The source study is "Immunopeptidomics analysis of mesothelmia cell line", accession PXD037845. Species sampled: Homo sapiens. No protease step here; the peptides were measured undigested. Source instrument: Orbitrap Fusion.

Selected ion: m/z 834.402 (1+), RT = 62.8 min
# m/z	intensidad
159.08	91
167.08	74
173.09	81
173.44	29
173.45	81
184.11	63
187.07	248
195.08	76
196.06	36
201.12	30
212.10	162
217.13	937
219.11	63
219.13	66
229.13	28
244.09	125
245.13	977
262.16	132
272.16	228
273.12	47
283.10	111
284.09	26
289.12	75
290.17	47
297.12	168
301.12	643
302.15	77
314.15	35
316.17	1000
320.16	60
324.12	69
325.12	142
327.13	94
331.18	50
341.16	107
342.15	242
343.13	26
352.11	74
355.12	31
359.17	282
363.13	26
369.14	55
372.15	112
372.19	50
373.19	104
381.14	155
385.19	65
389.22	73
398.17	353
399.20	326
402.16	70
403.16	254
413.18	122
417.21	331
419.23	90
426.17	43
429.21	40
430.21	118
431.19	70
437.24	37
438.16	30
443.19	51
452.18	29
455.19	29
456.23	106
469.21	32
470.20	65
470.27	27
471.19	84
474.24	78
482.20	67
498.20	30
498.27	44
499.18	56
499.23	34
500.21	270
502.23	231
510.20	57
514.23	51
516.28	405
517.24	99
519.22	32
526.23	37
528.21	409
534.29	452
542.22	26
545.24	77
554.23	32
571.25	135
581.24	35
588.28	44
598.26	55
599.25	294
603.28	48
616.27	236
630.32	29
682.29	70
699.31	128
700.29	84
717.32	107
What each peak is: 159.08: a2, 187.07: b2, 201.12: y2-H2O, 219.13: y2, 272.16: y3-H2O, 273.12: a3, 290.17: y3, 301.12: b3, 302.15: int. FAT-H2O, 316.17: int. PFA, 320.16: int. FAT, 359.17: int. NPF, 381.14: b4-NH3, 398.17: b4, 417.21: int. PFAT, 419.23: y4-H2O, 430.21: int. NPFA, 437.24: y4, 516.28: y5-H2O, 517.24: a5, 528.21: b5-NH3, 534.29: y5, 545.24: b5, 588.28: a6, 598.26: b6-H2O, 599.25: b6-NH3, 616.27: b6, 630.32: y6-H2O, 699.31: b7-H2O, 700.29: b7-NH3, 717.32: b7
Possible peptides:
- GENPFATV, probability 0.99
Monoisotopic mass: 833.3919 Da; Explained intensity: 46%; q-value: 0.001; Organism: Homo sapiens; Observed mass: 833.395 Da; Residues whose order the peaks leave open: G1-E2